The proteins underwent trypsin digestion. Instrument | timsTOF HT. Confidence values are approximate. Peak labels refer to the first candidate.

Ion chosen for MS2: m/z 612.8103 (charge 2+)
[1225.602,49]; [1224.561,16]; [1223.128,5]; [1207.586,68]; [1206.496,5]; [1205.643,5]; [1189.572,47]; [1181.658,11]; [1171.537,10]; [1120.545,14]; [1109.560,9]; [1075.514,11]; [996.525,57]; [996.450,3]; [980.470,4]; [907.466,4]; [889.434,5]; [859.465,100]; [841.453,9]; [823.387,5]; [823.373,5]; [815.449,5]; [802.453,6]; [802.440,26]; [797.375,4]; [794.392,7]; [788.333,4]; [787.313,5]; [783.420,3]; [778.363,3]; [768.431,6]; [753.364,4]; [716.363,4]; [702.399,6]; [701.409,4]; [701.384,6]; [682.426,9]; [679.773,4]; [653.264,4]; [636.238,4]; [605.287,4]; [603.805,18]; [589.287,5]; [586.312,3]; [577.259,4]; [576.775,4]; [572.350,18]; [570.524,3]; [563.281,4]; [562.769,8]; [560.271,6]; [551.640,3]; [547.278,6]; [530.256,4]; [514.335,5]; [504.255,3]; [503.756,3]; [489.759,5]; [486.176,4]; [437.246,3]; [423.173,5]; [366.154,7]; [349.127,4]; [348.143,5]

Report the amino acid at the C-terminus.
R, that is, arginine.

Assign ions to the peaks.
y5 (572.350); y6 +E (701.384); y7 +T (802.440); y8 +G (859.465); y9 +H (996.525); b3 +NNH (366.154); b4 +G (423.173); b6 +TE (653.264); b8 +GL (823.373); y8-H2O (841.453); y9-H2O^2 (489.759); y10-NH3^2 (547.278); b3-H2O (348.143); b3-NH3 (349.127); b6-NH3 (636.238); prec-H2O^2 (603.805)

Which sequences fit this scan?
NNHGTEGLINR - 0.99

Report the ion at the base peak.
m/z 859.465 is labelled y8, which refers to the last 8 residues (GTEGLINR), charge 1+.

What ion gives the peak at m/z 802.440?
m/z 802.440 is assigned as y7, that is, the last 7 residues (TEGLINR), charge 1+.

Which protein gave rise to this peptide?
Uncharacterized protein (D1632_10245, A0A3M7LCL7), residues 40 to 50.